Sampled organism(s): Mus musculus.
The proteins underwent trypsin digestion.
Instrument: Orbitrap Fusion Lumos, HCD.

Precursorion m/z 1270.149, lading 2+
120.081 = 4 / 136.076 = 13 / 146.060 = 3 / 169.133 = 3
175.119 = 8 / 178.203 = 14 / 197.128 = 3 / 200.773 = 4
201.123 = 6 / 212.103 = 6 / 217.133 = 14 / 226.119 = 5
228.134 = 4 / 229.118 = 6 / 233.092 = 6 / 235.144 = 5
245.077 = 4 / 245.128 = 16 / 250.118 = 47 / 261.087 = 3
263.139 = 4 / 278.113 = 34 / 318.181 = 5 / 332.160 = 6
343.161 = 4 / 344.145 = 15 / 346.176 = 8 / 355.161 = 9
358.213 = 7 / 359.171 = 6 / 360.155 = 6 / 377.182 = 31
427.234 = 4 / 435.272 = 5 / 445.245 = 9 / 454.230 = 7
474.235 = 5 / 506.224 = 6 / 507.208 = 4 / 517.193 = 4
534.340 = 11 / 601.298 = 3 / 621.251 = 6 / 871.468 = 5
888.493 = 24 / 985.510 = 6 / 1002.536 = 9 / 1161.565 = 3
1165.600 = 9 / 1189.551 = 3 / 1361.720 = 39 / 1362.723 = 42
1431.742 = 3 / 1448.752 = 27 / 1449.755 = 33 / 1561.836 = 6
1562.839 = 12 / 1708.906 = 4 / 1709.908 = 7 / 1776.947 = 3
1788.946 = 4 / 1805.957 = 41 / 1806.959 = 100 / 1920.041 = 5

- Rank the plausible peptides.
  NYVEDIPFLSPVYNPQEVFIR
Probability: 99%
Could also be: none found

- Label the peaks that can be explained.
  175.12 = y1 +R; 435.27 = y3 +FI; 534.34 = y4 +V; 888.49 = y7 +PQE; 1002.54 = y8 +N; 1165.60 = y9 +Y; 1361.72 = y11 +PV; 1448.75 = y12 +S; 1561.84 = y13 +L; 1708.91 = y14 +F; 1805.96 = y15 +P; 278.11 = b2 +NY; 377.18 = b3 +V; 506.22 = b4 +E; 621.25 = b5 +D; 871.47 = y7-NH3; 985.51 = y8-NH3; 1788.95 = y15-NH3; 261.09 = b2-NH3; 359.17 = b3-H2O; 360.16 = b3-NH3; 250.12 = a2; 169.13 = int. PV-CO; 197.13 = int. PV; 201.12 = int. LS; 212.10 = int. NP; 217.13 = int. PF-CO; 226.12 = int. PQ; 229.12 = int. VE; 235.14 = int. YV-CO; 245.08 = int. ED; 245.13 = int. PF; 263.14 = int. YV; 344.15 = int. VED; 355.16 = int. PQE; 358.21 = int. IPF; 445.25 = int. PFLS; 454.23 = int. PQEV; 474.24 = int. PVYN; 507.21 = int. YVED; 601.30 = int. PQEVF; 120.08 = immonium F; 136.08 = immonium Y; 1362.72 = y11 13C; 1449.76 = y12 13C; 1562.84 = y13 13C; 1709.91 = y14 13C

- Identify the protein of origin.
  Lysophosphatidic acid phosphatase type 6 (Acp6, Q8BP40), residues 135 to 155.

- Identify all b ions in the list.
  b2, b3, b4 and b5.